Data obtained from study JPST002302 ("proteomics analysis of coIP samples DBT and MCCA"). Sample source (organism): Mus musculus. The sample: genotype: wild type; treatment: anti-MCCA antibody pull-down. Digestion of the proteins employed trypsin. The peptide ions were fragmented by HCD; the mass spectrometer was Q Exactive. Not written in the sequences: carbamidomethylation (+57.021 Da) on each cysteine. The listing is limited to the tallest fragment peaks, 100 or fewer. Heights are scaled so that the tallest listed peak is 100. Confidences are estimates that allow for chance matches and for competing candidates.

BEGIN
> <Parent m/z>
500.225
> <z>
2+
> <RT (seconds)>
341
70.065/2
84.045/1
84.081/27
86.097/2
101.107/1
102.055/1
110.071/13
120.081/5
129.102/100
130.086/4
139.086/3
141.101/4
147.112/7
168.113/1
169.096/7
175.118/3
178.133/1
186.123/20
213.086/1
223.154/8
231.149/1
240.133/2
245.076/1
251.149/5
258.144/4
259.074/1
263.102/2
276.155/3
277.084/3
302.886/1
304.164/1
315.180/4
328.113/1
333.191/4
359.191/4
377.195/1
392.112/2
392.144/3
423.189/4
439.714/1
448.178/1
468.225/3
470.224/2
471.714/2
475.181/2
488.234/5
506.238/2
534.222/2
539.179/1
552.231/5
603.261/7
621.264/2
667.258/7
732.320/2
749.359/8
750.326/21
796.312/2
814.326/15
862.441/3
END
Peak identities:
m/z 147.112: y1+ +K
m/z 276.155: y2+ +E
m/z 423.189: y3+ +M[Oxidation]
m/z 552.231: y4+ +E
m/z 667.258: y5+ +D
m/z 814.326: y6+ +F
m/z 471.714: y7++ +K
m/z 186.123: b2+ +GK
m/z 333.191: b3+ +F
m/z 129.102: y1-H2O+
m/z 130.086: y1-NH3+
m/z 258.144: y2-H2O+
m/z 359.191: y3-CH4SO+
m/z 488.234: y4-CH4SO+
m/z 534.222: y4-H2O+
m/z 603.261: y5-CH4SO+
m/z 750.326: y6-CH4SO+
m/z 796.312: y6-H2O+
m/z 439.714: y7-CH4SO++
m/z 168.113: b2-H2O+
m/z 169.096: b2-NH3+
m/z 315.180: b3-H2O+
m/z 468.225: precursor-CH4SO++
m/z 392.112: int DEM[Oxidation]
m/z 392.144: int FDE
m/z 539.179: int FDEM[Oxidation]
m/z 84.045: imm E-H2O
m/z 84.081: imm K-NH3
m/z 101.107: imm K
m/z 102.055: imm E
m/z 120.081: imm F
ID: GKFDEM[Oxidation]EK (confidence 99%)
Chemical formula: C42H66N10O16S
Explained intensity: 77%
Bonds covered: 7 of 7
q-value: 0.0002
From protein: Nexilin (Nexn, Q7TPW1)
Position in protein: 40-47